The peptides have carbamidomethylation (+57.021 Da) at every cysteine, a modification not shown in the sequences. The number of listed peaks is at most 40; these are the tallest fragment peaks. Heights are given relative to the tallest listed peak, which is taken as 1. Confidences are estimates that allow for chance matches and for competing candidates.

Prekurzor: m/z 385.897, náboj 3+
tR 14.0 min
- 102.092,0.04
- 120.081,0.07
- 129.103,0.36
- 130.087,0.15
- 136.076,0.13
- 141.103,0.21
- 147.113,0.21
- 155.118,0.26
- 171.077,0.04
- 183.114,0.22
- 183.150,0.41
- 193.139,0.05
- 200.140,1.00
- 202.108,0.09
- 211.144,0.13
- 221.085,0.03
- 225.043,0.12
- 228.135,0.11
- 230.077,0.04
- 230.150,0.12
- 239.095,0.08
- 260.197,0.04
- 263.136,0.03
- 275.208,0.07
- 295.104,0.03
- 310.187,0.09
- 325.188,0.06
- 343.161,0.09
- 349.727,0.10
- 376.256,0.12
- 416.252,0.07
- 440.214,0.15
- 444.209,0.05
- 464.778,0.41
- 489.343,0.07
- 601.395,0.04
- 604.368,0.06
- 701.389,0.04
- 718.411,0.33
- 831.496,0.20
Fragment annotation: 200.140 [a2], 183.150 [internal-IP-CO], 464.778 [y8++], 129.103 [y1-H2O], 718.411 [y6], 147.113 [y1], 831.496 [y7], 130.087 [y1-NH3], 440.214 [internal-PLND], 211.144 [internal-IP], 376.256 [y3], 230.150 [internal-TK], 228.135 [b2], 310.187 [y8+++], 343.161 [internal-LND], 416.252 [y7++], 489.343 [y4], 275.208 [y2], 604.368 [y5], 325.188 [b3], 444.209 [internal-NDIT], 701.389 [y6-NH3], 230.077 [internal-ND]
ID: NIPLNDITKK
Estimated confidence: 0.99
Monoisotopic mass: 1154.6659 Da | Intensity explained: 73% | Protein's organism: Plasmodium falciparum | Order not fixed by the main ion series: N1-I2

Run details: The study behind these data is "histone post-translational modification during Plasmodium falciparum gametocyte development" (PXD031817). Sampled organism(s): Plasmodium falciparum 3D7. Enzyme: trypsin. The mass spectrometer was Q Exactive Plus.